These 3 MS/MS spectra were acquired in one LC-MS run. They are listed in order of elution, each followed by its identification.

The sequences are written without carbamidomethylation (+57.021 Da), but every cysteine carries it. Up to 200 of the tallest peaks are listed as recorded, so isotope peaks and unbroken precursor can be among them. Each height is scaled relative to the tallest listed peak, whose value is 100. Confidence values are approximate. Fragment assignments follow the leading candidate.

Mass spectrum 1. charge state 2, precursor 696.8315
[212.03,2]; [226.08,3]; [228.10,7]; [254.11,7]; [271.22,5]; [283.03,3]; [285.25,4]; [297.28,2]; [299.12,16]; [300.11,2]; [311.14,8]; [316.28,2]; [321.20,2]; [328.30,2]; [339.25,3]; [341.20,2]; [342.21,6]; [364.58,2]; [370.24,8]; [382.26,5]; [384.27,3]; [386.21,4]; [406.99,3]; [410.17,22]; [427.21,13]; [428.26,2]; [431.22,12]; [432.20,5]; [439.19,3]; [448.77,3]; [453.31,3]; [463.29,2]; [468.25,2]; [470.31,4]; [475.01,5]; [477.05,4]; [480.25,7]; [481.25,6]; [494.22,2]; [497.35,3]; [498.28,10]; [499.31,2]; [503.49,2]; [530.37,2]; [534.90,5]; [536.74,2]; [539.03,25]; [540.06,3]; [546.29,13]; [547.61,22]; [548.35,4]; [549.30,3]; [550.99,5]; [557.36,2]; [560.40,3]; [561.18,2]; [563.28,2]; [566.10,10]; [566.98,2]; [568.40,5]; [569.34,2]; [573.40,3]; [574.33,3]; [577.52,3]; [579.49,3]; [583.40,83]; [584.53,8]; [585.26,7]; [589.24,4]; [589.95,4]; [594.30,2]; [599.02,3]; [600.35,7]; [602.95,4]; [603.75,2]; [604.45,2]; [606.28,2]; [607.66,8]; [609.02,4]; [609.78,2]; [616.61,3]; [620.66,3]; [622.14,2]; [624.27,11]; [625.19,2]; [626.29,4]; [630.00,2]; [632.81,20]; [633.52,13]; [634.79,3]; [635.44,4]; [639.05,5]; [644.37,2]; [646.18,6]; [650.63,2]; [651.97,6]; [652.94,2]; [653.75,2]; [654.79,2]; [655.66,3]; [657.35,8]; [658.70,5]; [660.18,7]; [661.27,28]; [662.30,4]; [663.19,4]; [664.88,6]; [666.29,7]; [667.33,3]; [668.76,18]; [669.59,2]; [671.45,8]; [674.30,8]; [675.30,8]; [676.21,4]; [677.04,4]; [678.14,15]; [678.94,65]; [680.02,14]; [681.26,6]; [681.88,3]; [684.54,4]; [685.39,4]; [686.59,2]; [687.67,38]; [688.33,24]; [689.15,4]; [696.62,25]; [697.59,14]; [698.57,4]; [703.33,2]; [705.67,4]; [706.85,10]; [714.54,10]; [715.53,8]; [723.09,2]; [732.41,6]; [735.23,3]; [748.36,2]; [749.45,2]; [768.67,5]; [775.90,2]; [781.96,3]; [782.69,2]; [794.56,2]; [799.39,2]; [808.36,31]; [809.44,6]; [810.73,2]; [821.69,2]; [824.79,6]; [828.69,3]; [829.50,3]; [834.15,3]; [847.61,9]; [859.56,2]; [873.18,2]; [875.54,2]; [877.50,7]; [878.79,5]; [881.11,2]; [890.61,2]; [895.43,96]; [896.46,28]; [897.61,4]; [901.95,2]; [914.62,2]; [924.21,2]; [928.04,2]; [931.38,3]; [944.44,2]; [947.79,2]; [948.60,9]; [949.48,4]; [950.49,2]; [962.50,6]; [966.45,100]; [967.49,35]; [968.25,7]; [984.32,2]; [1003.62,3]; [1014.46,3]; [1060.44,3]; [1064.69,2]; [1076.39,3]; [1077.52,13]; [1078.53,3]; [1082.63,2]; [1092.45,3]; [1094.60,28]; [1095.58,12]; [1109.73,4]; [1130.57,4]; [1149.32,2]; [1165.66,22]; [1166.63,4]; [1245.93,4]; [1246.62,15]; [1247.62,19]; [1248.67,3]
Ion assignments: 966.45 -> y8, 895.43 -> y7, 583.40 -> y10^2+, 687.67 -> precursor-18^2+, 967.49 -> y8 isotope, 808.36 -> y6, 661.27 -> y5, 1094.60 -> y9, 896.46 -> y7 isotope, 1165.66 -> y10, 410.17 -> b5-17, 632.81 -> y11^2+, 1247.62 -> y11-17, 299.12 -> b4, 1246.62 -> b12 or y11-18, 427.21 -> b5, 1077.52 -> y9-17, 546.29 -> y4, 1095.58 -> y9 isotope, 431.22 -> y3, 498.28 -> b6, 585.26 -> b7, 228.10 -> b3, 480.25 -> b6-18, 809.44 -> y6 isotope, 962.50 -> b10, 732.41 -> b8, 271.22 -> a4, 662.30 -> y5 isotope, 1166.63 -> y10 isotope, 1078.53 -> y9-17 isotope, 1248.67 -> y11-17 isotope, 1092.45 -> b11-17, 944.44 -> b10-18, 499.31 -> b6 isotope, 428.26 -> b5 isotope
Candidate: GAVAQASFDDFHK
Assignment confidence: confident

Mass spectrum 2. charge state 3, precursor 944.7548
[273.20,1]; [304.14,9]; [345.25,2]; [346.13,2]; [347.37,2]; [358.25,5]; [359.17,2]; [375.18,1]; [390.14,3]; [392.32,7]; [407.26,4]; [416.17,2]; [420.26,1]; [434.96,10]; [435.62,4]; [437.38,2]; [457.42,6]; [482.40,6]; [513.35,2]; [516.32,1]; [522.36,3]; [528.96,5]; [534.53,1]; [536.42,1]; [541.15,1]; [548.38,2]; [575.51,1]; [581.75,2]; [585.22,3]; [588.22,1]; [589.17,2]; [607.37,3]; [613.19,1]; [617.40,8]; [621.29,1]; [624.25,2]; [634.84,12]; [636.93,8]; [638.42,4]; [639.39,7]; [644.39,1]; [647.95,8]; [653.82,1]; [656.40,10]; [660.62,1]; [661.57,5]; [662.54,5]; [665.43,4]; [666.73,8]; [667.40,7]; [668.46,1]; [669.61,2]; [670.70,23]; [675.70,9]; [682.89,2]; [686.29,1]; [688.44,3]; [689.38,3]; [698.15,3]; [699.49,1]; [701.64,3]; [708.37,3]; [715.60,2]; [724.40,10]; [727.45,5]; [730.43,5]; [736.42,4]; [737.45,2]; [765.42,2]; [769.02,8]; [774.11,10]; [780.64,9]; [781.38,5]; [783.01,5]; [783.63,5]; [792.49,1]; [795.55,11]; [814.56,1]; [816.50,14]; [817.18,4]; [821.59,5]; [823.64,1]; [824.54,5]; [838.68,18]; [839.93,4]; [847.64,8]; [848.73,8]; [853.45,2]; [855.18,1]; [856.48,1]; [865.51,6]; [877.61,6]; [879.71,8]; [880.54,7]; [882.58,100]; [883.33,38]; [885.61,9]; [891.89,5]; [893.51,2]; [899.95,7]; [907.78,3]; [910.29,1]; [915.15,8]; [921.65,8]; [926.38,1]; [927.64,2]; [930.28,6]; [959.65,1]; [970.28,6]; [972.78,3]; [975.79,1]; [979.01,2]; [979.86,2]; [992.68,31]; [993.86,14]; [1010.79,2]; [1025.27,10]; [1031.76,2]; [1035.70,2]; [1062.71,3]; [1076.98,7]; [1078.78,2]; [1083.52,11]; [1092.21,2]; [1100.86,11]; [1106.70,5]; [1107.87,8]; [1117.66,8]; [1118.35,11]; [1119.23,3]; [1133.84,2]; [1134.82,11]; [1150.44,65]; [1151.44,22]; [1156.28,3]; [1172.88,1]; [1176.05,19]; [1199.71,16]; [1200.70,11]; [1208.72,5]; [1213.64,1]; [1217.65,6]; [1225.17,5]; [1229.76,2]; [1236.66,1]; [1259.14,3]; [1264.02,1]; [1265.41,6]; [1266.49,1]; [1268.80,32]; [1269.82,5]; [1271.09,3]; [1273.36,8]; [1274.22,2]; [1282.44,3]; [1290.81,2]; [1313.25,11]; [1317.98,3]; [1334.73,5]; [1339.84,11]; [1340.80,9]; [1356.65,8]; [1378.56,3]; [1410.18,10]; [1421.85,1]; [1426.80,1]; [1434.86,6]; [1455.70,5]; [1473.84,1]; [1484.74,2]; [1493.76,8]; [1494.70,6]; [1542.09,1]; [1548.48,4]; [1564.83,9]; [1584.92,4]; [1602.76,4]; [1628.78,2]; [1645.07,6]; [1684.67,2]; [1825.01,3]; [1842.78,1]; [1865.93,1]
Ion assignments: 1150.44 -> y20^2+, 1268.80 -> y10, 670.70 -> y11^2+, 838.68 -> y14^2+, 1199.71 -> y21^2+, 634.84 -> y10^2+, 1083.52 -> b20^2+, 1339.84 -> y11, 1025.27 -> y18^2+, 774.11 -> b15-18^2+, 434.96 -> b4, 304.14 -> b3, 1564.83 -> b15, 1340.80 -> y11 isotope, 667.40 -> y5, 1269.82 -> y10 isotope, 1106.70 -> y19^2+, 783.01 -> b15^2+, 1156.28 -> b11, 668.46 -> y5 isotope
Candidate: DGMMVSYGGEEHTVAPYEVLTFEDR
Assignment confidence: fairly confident

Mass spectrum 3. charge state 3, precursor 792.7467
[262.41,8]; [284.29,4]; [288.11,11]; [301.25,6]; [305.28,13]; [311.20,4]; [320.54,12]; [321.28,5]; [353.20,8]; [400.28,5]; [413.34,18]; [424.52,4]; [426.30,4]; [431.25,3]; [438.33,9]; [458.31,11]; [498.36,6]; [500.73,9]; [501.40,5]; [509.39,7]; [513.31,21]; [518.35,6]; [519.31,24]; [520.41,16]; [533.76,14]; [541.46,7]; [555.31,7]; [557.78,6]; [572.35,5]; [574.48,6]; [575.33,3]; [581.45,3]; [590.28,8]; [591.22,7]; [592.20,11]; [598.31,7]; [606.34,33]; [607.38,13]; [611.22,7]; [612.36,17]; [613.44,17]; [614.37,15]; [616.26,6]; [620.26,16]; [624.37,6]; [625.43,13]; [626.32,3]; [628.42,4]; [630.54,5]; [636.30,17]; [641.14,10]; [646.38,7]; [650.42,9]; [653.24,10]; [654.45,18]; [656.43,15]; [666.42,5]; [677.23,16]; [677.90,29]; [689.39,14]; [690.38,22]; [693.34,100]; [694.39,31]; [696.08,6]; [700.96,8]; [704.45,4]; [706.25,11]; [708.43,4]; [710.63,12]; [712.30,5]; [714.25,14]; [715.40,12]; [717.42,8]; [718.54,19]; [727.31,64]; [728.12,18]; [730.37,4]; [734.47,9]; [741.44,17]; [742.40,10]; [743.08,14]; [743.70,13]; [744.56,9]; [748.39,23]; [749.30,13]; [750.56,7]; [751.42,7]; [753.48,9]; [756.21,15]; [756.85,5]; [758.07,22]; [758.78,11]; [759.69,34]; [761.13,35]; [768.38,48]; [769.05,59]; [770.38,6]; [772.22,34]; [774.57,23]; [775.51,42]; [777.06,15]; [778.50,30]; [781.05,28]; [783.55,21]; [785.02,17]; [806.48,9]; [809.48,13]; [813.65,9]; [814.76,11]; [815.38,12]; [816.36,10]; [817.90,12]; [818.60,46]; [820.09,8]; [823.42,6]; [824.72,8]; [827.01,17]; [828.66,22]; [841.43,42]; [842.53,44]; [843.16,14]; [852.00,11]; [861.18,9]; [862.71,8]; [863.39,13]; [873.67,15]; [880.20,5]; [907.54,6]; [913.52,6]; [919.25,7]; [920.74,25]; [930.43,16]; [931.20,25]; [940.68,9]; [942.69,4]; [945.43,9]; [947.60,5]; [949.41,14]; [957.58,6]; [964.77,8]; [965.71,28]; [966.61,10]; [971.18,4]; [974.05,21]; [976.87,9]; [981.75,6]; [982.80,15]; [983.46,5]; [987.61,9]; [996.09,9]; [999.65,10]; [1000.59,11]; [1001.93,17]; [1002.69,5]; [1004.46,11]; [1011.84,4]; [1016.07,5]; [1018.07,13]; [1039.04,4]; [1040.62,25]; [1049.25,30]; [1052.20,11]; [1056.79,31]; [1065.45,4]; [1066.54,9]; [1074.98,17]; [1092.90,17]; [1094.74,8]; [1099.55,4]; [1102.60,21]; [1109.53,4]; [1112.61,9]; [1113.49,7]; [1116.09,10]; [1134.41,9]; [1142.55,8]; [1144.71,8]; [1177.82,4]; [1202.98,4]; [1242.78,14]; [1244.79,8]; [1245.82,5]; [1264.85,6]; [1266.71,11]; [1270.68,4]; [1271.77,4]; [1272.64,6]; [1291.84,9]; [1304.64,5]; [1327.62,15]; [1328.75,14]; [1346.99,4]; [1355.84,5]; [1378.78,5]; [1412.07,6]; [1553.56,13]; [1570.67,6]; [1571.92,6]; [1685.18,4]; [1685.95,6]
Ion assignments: 693.34 -> y7, 768.38 -> y16^2+, 842.53 -> b17^2+, 841.43 -> b8, 606.34 -> y6, 694.39 -> y7 isotope, 519.31 -> y5, 413.34 -> b4, 982.80 -> y20^2+, 689.39 -> y14^2+, 607.38 -> y6 isotope, 863.39 -> y9, 817.90 -> y17^2+, 999.65 -> b10, 806.48 -> y8, 1112.61 -> b11, 1113.49 -> b11 isotope, 1570.67 -> b16, 823.42 -> b8-18, 1039.04 -> y21^2+
Candidate: LDAITDIVGTIDNATGISSGSLSR
Assignment confidence: fairly confident

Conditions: Species: Acanthamoeba castellanii. Conditions of this sample: strain: ATCC 30010; material: extracellular vesicles from culture supernatant; medium: PYG medium (proteose peptone yeast extract glucose); extract: exosome-like vesicle protein, trypsin digest, desalted. The digest was prepared with trypsin. Which instrument and fragmentation? LTQ Orbitrap and CID. Fragment masses are of low resolution, good to about 0.5 m/z.